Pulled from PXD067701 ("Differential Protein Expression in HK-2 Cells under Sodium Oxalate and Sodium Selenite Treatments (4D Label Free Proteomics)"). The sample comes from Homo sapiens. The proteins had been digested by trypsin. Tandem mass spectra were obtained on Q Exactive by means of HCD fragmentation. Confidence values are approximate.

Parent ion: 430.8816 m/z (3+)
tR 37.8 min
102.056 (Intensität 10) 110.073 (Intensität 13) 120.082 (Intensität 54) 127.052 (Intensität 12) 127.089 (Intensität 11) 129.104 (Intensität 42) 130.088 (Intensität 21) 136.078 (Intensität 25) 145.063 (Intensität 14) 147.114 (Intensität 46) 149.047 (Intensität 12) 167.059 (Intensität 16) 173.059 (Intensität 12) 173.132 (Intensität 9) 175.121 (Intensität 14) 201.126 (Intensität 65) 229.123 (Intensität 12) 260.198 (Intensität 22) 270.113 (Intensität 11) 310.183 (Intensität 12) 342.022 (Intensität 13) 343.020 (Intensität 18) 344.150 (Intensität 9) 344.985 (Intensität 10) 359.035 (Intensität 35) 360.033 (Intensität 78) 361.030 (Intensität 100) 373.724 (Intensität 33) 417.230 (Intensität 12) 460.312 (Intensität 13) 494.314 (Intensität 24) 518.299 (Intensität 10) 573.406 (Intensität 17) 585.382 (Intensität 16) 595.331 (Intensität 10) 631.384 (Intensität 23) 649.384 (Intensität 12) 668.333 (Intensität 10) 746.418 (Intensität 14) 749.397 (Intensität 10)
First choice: DGGDLTHWVYK [65%]
Precursor neutral mass: 1289.623 Da
Assigned peaks: y1 (147.114); y4 (595.331); b2 (173.059); y1-H2O (129.104); y1-NH3 (130.088); a2 (145.063); Imm-H (110.073); Imm-Y (136.078)